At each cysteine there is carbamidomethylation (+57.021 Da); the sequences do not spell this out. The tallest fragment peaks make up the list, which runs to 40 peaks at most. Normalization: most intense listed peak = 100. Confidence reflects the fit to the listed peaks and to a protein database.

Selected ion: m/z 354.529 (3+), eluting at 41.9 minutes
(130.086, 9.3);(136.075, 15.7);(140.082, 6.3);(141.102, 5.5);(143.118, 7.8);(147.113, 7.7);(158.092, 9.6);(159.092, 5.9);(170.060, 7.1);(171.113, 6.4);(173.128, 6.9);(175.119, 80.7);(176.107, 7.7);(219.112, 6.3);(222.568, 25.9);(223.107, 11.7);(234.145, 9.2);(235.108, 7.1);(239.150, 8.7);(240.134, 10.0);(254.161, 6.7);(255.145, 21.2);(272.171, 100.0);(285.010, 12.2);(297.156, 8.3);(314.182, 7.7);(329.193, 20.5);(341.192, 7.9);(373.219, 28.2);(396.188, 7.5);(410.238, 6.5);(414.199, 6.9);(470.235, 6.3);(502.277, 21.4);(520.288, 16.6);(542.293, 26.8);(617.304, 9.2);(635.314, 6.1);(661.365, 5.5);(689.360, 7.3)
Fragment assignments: 175.12 = y1, 272.17 = y2, 373.22 = y3, 520.29 = y4, 635.31 = y5, 314.18 = b3, 542.29 = b5, 689.36 = b6, 158.09 = y1-17, 254.16 = y2-18, 255.15 = y2-17, 502.28 = y4-18, 617.30 = y5-18, 239.15 = b2-18, 240.13 = b2-17, 297.16 = b3-17, 410.24 = b4-17, 661.37 = a6, 143.12 = int(GL-28), 171.11 = int(GL), 414.20 = int(QGLD)
Candidates, best first:
1. KQGLDFTPR (high)
Modifications: none; Elemental formula: C47H76N14O14; Calculated mass: 1060.5665 Da; From protein: Sucrose synthase (KK1_027196, A0A151S836); Organism: Cajanus cajan

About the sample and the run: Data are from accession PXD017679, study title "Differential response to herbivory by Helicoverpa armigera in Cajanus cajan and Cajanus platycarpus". Organism: Cajanus cajan. Recorded for this sample: material: leaf. Protein cleavage by trypsin. The instrument was Q Exactive HF.